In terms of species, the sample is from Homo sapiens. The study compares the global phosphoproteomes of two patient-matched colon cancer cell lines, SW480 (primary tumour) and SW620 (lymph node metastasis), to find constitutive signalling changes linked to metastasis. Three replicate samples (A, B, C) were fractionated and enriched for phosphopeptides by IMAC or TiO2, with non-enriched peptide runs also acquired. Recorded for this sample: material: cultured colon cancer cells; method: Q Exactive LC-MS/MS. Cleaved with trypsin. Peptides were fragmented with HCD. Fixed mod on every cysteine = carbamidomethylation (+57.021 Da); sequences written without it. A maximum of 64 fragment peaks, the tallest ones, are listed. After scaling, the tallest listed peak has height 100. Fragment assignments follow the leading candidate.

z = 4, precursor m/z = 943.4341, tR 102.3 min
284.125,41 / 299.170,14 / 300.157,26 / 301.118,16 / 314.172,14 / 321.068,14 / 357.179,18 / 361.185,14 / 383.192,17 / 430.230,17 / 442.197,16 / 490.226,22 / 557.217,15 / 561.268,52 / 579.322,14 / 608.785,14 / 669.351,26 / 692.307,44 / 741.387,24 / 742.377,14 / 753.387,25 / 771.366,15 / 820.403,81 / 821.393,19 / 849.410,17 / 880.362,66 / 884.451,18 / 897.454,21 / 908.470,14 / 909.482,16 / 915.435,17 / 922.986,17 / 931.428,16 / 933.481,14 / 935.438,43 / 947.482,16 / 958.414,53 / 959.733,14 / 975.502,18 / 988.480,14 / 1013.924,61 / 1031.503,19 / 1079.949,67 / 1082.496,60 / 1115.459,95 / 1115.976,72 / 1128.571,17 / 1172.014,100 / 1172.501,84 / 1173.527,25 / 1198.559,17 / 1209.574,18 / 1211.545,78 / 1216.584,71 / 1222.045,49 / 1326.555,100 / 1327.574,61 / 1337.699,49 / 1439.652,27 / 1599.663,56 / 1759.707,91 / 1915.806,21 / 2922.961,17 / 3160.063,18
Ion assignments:
1172.014 y20^2+
1326.555 y11
1115.459 y19^2+
1759.707 y14
820.403 y7
1211.545 y10
1216.584 b13
1079.949 y18^2+
880.362 y14^2+
1013.924 y17-NH3^2+
1082.496 y9
1599.663 y13
958.414 y16^2+
561.268 y5
692.307 y6
935.438 y8
284.125 b3-H2O
1439.652 y12
300.157 int(GEL)
490.226 y4
1915.806 y16
1031.503 b10
884.451 b9-H2O
357.179 int(LEGG)
1198.559 b13-H2O
301.118 int(DQG)
771.366 b8-H2O
557.217 b6-H2O
361.185 y3
321.068 int(CC)
Putative peptide: DSVSGELTLEGGALVLADQGVCCIDEFDKMAEADR
Assignment confidence: 0.99
Backbone bonds with an ion: 18 of 34
Protein: DNA replication licensing factor MCM7 (MCM7, P33993)
Protein positions: 421-455
Organism: Homo sapiens
Precursor neutral mass: 3769.707 Da
Residues whose order the peaks leave open: D1-E10, G11-A13, L14-V15, D18-Q19, G20-V21, A33-R35